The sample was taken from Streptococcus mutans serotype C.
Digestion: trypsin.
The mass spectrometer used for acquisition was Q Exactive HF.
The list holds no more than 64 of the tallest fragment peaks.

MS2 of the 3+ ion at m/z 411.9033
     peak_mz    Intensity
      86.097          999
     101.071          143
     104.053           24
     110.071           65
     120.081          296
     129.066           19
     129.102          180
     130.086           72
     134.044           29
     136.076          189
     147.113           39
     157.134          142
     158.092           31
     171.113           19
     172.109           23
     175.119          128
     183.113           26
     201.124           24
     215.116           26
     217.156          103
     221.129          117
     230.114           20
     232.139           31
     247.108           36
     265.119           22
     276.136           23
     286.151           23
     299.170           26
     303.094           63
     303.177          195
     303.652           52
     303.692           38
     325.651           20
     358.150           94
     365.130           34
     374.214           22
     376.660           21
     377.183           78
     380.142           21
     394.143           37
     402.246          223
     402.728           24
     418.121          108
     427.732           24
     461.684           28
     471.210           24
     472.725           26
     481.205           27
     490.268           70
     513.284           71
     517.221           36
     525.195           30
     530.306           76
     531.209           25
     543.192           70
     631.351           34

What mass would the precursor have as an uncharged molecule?
1232.688 Da, i.e. (m/z − 1.00728) × 3.

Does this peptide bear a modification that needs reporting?
No, none.

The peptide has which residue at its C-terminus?
R, that is, arginine.

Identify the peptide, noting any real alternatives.
TFQLLTQVAGR
Confidence in the match: 99%

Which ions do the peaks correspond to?
imm(L/I) (86.097) | imm(Q) (101.071) | imm(F) (120.081) | internal AG (129.066) | y1-NH3 (158.092) | internal VA (171.113) | y1 (175.119) | y2-NH3 (215.116) | a2 (221.129) | internal TQ (230.114) | y2 (232.139) | internal FQ (276.136) | y3-NH3 (286.151) | internal QVA (299.170) | y3 (303.177) | b3 (377.183) | y4 (402.246) | b4 (490.268) | y5-NH3 (513.284) | y5 (530.306) | y6 (631.351)

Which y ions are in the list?
y1, y2, y3, y4, y5 and y6.

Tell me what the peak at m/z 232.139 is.
m/z 232.139 is y2: the last 2 residues (GR), charge 1+.

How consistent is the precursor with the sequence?
theoretical_mz=411.9032; error=+0.3 ppm.

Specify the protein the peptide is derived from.
Replication restart protein PriA (priA, A0AAX1JZV9), residues 638 to 648.